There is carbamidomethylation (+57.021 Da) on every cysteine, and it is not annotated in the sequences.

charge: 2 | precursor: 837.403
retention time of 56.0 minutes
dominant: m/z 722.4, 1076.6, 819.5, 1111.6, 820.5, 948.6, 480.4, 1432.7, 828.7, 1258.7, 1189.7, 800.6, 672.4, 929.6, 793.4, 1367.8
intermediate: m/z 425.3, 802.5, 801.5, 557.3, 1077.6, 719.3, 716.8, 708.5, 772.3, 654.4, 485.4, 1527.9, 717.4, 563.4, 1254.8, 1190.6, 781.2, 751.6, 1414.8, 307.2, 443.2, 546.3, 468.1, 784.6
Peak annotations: 307.2 is y2 +CK, 557.3 is y4 +HI, 800.6 is y6 +NE, 929.6 is y7 +E, 1076.6 is y8 +F, 1189.7 is y9 +I, 1432.7 is y11 +NE, 781.2 is y12(2+) +Q, 485.4 is b4, 1254.8 is b10, 1367.8 is b11 +I, 1527.9 is b12 +C, 1414.8 is y11-H2O, 828.7 is precursor-H2O(2+), 801.5 is y6 M+1, 1077.6 is y8 M+1, 1190.6 is y9 M+1
Candidate sequences:
- IQNEIFENEHICK	0.99
Elemental formula: C72H112N20O24S
Precursor neutral mass: 1672.791 Da

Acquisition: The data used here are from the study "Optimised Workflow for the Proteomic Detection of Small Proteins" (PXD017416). This one is from Bacillus subtilis subsp. subtilis str. 168. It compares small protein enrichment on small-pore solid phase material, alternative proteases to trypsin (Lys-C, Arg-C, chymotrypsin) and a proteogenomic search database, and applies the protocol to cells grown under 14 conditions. The digesting enzyme was trypsin. Precursors were fragmented using CID. Fragments were measured at unit resolution, so match them within 0.5 m/z.